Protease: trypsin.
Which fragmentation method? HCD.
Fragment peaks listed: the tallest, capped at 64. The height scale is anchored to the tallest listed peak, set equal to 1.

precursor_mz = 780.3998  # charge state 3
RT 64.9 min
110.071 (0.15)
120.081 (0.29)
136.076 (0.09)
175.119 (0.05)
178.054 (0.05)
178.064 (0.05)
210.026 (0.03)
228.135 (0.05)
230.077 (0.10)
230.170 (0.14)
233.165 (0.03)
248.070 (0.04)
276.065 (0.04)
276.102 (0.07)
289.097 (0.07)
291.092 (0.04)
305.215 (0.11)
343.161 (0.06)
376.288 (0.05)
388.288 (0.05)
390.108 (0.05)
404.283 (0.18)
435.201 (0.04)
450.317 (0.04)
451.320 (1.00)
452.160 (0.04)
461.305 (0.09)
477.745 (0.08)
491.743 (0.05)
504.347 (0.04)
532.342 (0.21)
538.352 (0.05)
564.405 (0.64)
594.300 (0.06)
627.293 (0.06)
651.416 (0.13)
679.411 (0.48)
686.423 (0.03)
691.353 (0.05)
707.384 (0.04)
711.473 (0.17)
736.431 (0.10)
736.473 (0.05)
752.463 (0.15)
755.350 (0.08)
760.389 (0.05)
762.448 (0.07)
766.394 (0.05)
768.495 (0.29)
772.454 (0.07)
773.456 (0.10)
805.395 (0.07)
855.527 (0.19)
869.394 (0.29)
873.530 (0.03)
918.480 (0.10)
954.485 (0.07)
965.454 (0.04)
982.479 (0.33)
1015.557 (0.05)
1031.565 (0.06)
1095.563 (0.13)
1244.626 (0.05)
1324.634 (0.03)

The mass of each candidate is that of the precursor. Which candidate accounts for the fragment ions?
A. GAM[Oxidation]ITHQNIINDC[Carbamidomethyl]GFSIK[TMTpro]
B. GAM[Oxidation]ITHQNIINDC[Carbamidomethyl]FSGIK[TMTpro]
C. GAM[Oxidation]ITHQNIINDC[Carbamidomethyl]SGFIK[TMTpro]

Option C. The b and y ion matches total 14 for A, 14 for B and 16 for C.

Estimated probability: 0.99
Fragment assignments:
- 110.071: immonium H
- 120.081: immonium F
- 228.135: int(NI)
- 230.077: int(ND)
- 248.070: int(C[Carbamidomethyl]S)
- 276.065: int(DC[Carbamidomethyl])
- 276.102: b(3)
- 305.215: cleaved tag
- 343.161: int(IND)
- 390.108: int(NDC[Carbamidomethyl])
- 435.201: b(8)²⁺
- 451.320: y(1)
- 452.160: int(C[Carbamidomethyl]SGF)
- 491.743: b(9)²⁺
- 564.405: y(2)
- 627.293: b(6)
- 691.353: b(7)-CH4SO
- 711.473: y(3)
- 755.350: b(7)
- 768.495: y(4)
- 805.395: b(8)-CH4SO
- 855.527: y(5)
- 869.394: b(8)
- 918.480: b(9)-CH4SO
- 954.485: a(9)
- 965.454: b(9)-NH3
- 982.479: b(9)
- 1015.557: y(6)
- 1031.565: b(10)-CH4SO
- 1095.563: b(10)
- 1244.626: y(8)
- 1324.634: b(12)